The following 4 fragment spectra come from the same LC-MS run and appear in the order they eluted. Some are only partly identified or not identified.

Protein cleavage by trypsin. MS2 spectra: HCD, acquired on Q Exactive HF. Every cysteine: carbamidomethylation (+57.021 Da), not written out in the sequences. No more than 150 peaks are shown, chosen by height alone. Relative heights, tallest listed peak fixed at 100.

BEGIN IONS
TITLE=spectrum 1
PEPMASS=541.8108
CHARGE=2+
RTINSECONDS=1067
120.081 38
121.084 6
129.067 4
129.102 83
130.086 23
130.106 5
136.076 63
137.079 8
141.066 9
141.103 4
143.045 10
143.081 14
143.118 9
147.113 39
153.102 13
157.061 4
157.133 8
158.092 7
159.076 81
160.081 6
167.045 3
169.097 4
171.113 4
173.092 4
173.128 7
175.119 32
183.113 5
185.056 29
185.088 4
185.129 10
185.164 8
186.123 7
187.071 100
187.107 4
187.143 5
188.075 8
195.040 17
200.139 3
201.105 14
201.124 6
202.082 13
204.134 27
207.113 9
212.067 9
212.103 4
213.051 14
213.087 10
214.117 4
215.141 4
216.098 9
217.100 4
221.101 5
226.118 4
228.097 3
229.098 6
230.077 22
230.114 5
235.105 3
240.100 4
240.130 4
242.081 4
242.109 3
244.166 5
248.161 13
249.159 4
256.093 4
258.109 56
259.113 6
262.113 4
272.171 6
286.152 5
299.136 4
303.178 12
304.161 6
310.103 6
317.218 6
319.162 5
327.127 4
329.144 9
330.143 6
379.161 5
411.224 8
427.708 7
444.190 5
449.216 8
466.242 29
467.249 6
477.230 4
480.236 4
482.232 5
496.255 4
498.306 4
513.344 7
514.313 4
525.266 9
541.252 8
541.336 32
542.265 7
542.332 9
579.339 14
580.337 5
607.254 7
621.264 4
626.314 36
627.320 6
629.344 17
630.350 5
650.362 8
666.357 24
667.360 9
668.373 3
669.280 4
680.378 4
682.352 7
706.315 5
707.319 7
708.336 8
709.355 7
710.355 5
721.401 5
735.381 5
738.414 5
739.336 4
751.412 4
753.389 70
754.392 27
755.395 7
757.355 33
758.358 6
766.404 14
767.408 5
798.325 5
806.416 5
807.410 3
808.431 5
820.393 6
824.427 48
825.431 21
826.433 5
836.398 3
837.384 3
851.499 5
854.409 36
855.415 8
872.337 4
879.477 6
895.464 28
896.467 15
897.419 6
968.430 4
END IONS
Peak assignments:
147.113 → y1 +K
204.134 → y2 +G
317.218 → y3 +I
498.306 → b4
629.344 → b5 +M
766.404 → b6 +H
129.102 → y1-H2O
130.086 → y1-NH3
186.123 → y2-H2O
187.107 → y2-NH3
130.106 → y1-H2O M+1
630.350 → b5 M+1
767.408 → b6 M+1
Proposed peptide: RVLEMHIGK
Conf.: 0.90
Other possibilities: none found
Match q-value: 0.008
Probably mixed in: DNPMTNYTK (2+, m/z 542.24): b2 230.077, y2 248.161, b3 327.127, y3 411.224, y4 525.266, y5 626.314, y6 757.355, y7 854.409

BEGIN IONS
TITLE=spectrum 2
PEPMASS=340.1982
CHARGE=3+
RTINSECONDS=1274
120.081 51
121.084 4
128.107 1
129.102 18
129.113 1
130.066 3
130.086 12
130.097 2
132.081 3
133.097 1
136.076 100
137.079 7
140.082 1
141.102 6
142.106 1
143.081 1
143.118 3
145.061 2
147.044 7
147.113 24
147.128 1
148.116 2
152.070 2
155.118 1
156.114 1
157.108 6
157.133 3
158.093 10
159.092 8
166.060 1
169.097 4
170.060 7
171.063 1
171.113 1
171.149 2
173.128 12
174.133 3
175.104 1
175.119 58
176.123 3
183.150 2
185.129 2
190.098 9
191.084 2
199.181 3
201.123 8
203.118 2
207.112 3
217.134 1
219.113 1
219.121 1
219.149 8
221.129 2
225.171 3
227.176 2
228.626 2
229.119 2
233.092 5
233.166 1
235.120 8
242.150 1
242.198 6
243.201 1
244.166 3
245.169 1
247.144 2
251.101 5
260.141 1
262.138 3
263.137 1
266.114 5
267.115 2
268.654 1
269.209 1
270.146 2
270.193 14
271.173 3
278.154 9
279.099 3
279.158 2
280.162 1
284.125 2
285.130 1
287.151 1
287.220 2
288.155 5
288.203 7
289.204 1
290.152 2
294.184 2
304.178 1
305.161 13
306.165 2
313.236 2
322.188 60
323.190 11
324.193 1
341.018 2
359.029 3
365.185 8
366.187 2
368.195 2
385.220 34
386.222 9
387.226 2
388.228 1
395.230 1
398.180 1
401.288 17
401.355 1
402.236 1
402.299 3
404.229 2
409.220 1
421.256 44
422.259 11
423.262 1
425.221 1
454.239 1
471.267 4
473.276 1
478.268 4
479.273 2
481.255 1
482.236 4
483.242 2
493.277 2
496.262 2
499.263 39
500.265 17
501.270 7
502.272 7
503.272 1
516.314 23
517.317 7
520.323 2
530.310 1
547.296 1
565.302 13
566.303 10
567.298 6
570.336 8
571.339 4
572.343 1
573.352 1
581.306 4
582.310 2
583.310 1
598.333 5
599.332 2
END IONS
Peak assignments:
175.119 → y1 +R
322.188 → y2 +F
421.256 → y3 +V
520.323 → y4 +V
270.193 → b2 +RI
385.220 → b3 +D
499.263 → b4 +N
598.333 → b5 +V
157.108 → y1-H2O
158.093 → y1-NH3
304.178 → y2-H2O
305.161 → y2-NH3
404.229 → y3-NH3
368.195 → b3-NH3
481.255 → b4-H2O
482.236 → b4-NH3
581.306 → b5-NH3
129.113 → a1
242.198 → a2
471.267 → a4
570.336 → a5
201.123 → int(ID-CO)
219.149 → int(VF-CO)
229.119 → int(ID)
247.144 → int(VF)
120.081 → F immonium
121.084 → F immonium M+1
176.123 → y1 M+1
243.201 → a2 M+1
306.165 → y2-NH3 M+1
323.190 → y2 M+1
324.193 → y2 M+2
386.222 → b3 M+1
387.226 → b3 M+2
422.259 → y3 M+1
423.262 → y3 M+2
483.242 → b4-NH3 M+1
500.265 → b4 M+1
501.270 → b4 M+2
571.339 → a5 M+1
572.343 → a5 M+2
582.310 → b5-NH3 M+1
583.310 → b5-NH3 M+2
599.332 → b5 M+1
Proposed peptide: RIDNVVFR
Conf.: 0.70
Other possibilities: RLDNVVFR (0.30)
I/L variants: identical fragment masses.

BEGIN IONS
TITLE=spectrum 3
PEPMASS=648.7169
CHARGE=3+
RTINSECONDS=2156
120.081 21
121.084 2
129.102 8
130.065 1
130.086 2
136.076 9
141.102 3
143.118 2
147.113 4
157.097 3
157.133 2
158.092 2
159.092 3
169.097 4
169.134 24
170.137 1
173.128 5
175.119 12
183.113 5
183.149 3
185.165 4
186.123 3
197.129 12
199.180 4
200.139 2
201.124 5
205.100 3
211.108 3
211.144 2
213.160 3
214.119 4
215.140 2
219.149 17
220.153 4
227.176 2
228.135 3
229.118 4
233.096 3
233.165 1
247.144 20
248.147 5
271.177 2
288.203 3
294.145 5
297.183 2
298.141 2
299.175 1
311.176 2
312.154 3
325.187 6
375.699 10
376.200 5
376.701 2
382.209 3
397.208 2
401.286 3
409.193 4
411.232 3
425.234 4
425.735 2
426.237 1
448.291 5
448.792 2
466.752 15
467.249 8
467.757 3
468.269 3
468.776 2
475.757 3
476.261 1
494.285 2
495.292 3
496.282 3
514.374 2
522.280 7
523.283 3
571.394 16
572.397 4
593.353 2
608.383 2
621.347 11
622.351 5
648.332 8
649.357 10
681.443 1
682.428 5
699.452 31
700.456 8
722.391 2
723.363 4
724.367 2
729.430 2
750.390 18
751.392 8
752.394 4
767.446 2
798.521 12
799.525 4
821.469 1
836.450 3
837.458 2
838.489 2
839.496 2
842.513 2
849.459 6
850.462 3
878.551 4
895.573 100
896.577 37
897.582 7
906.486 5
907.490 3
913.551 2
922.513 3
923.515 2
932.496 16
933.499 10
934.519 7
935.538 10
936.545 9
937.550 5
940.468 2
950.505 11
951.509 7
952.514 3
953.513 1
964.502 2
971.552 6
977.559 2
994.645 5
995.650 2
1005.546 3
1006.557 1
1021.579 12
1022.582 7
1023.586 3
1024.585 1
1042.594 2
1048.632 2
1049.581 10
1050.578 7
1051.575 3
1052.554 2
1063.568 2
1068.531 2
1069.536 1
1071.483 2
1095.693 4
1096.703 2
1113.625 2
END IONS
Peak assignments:
175.119 → y1 +R
288.203 → y2 +L
401.286 → y3 +L
514.374 → y4 +I
571.394 → y5 +G
699.452 → y6 +Q
798.521 → y7 +V
895.573 → y8 +P
448.291 → y8^2
994.645 → y9 +V
1095.693 → y10 +T
409.193 → b3 +DRH
205.100 → b3^2
522.280 → b4 +I
621.347 → b5 +V
311.176 → b5^2
750.390 → b6 +E
375.699 → b6^2
849.459 → b7 +V
425.234 → b7^2
950.505 → b8 +T
475.757 → b8^2
1049.581 → b9 +V
158.092 → y1-NH3
271.177 → y2-NH3
682.428 → y6-NH3
878.551 → y8-NH3
932.496 → b8-H2O
466.752 → b8-H2O^2
494.285 → a4
593.353 → a5
722.391 → a6
821.469 → a7
922.513 → a8
1021.579 → a9
169.134 → int(VP-CO)
173.128 → int(VT-CO)
183.113 → int(VT-H2O)
185.165 → int(IV-CO)
197.129 → int(VP)
199.180 → int(IL-CO)
200.139 → int(VQ-CO)
201.124 → int(VT)
211.108 → int(VE-H2O)
213.160 → int(IV)
227.176 → int(IL)
228.135 → int(VQ)
229.118 → int(VE)
325.187 → int(PVQ)
382.209 → int(PVQG)
495.292 → int(PVQGI)
170.137 → int(VP-CO) M+1
376.200 → b6^2 M+1
376.701 → b6^2 M+2
425.735 → b7^2 M+1
426.237 → b7^2 M+2
448.792 → y8^2 M+1
476.261 → b8^2 M+1
523.283 → b4 M+1
572.397 → y5 M+1
622.351 → b5 M+1
700.456 → y6 M+1
751.392 → b6 M+1
752.394 → b6 M+2
799.525 → y7 M+1
850.462 → b7 M+1
896.577 → y8 M+1
897.582 → y8 M+2
923.515 → a8 M+1
933.499 → b8-H2O M+1
951.509 → b8 M+1
952.514 → b8 M+2
953.513 → b8 M+3
995.650 → y9 M+1
1022.582 → a9 M+1
1023.586 → a9 M+2
1024.585 → a9 M+3
1050.578 → b9 M+1
1051.575 → b9 M+2
1096.703 → y10 M+1
Proposed peptide: DRHIVEVTVPVQGILLR
Conf.: 0.99
Other possibilities: none found
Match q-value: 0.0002

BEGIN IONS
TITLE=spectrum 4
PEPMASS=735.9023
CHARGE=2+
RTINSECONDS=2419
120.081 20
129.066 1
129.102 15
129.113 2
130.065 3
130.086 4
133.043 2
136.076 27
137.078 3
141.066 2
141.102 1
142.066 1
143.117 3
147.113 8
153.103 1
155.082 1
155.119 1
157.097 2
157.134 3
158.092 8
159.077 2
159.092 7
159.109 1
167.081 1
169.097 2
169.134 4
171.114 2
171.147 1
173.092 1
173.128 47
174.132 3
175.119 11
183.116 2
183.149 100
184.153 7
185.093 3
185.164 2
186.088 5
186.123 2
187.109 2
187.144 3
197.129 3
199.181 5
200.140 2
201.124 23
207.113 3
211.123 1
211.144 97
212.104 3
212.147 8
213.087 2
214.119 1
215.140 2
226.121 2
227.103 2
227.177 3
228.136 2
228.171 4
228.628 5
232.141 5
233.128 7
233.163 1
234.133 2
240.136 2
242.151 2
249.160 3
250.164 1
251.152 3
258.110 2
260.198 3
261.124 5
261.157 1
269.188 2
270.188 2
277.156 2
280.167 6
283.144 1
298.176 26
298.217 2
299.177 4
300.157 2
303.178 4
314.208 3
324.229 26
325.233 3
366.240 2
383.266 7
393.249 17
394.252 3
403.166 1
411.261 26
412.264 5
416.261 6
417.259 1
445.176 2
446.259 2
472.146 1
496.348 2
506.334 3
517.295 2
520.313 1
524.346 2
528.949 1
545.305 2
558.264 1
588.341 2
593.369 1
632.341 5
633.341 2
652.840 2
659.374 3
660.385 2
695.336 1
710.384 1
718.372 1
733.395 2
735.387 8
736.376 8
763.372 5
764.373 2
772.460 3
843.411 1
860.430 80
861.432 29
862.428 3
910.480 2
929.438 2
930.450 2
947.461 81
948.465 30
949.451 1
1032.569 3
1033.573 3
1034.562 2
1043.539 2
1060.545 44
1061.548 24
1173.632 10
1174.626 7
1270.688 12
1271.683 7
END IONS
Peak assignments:
175.119 → y1 +R
232.141 → y2 +G
303.178 → y3 +A
416.261 → y4 +I
545.305 → y5 +E
632.341 → y6 +S
763.372 → y7 +M
860.430 → y8 +P
947.461 → y9 +S
1060.545 → y10 +L
1173.632 → y11 +L
1270.688 → y12 +P
201.124 → b2 +SL
298.176 → b3 +P
411.261 → b4 +L
524.346 → b5 +L
158.092 → y1-NH3
843.411 → y8-NH3
183.116 → b2-H2O
280.167 → b3-H2O
393.249 → b4-H2O
506.334 → b5-H2O
593.369 → b6-H2O
173.128 → a2
383.266 → a4
496.348 → a5
129.066 → int(AG)
157.097 → int(SP-CO)
167.081 → int(SP-H2O)
183.149 → int(LP-CO)
185.093 → int(SP)
199.181 → int(LL-CO)
211.144 → int(LP)
227.177 → int(LL)
242.151 → int(IAG)
314.208 → int(LLS)
324.229 → int(LPL)
403.166 → int(SPMS)
445.176 → int(PMSE)
129.113 → R immonium
174.132 → a2 M+1
184.153 → int(LP-CO) M+1
212.147 → int(LP) M+1
299.177 → b3 M+1
325.233 → int(LPL) M+1
394.252 → b4-H2O M+1
412.264 → b4 M+1
633.341 → y6 M+1
764.373 → y7 M+1
861.432 → y8 M+1
862.428 → y8 M+2
948.465 → y9 M+1
1061.548 → y10 M+1
1174.626 → y11 M+1
1271.683 → y12 M+1
Proposed peptide: SLPLLSPMSEIAGR
Conf.: 0.99
Other possibilities: none found
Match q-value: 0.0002